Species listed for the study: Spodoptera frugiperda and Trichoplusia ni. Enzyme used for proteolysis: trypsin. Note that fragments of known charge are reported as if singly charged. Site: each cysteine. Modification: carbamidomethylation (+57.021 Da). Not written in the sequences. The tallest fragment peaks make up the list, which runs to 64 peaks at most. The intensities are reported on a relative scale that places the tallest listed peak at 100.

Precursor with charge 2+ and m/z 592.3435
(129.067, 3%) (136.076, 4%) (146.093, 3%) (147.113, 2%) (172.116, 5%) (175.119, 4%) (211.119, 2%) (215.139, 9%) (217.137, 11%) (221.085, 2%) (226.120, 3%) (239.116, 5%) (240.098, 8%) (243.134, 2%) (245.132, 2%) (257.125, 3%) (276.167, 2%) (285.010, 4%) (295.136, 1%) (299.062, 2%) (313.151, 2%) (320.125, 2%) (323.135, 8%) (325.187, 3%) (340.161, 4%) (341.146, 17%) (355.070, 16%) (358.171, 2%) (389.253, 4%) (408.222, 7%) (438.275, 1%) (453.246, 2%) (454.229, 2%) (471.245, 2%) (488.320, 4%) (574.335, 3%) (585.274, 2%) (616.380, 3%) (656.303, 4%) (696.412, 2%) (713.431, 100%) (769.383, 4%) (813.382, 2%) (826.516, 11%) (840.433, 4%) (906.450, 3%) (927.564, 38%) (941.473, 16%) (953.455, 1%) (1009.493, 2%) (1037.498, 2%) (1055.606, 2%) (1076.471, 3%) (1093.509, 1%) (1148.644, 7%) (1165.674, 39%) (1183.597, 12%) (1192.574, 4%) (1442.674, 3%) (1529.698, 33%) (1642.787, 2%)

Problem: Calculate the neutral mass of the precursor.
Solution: Neutral mass = 2 × (m/z − 1.00728) = 1182.672 Da.

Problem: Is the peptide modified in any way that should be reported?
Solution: Modifications to report: none.

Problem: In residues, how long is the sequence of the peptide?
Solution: 10 residues in total.

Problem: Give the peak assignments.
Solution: y(1) 175.119, int(TL) 215.139, int(PQ) 226.120, b(2)-H2O 239.116, b(2)-NH3 240.098, b(2) 257.125, y(2) 276.167, int(PQV) 325.187, b(3)-H2O 340.161, b(3)-NH3 341.146, b(3) 358.171, y(3) 389.253, int(LPQV) 438.275, b(4)-H2O 453.246, b(4)-NH3 454.229, y(4) 488.320, y(5) 616.380, y(6)-NH3 696.412, y(6) 713.431, y(7) 826.516, y(8) 927.564

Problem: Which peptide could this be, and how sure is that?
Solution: QQTLPQVITR
Match confidence: confident

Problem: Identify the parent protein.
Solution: Microfibrillar-associated protein 1 (LOC113503395, A0A7E5WK96, Trichoplusia ni), residues 70 to 79.

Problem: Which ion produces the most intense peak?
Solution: The peak at m/z 713.431 is assigned to y(6), which represents the last 6 residues (PQVITR), charge 1+.

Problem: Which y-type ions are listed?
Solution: y1, y2, y3, y4, y5, y6, y7 and y8.

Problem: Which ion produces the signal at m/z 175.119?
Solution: You are looking at y(1) at m/z 175.119, which corresponds to the last residue (R), charge 1+.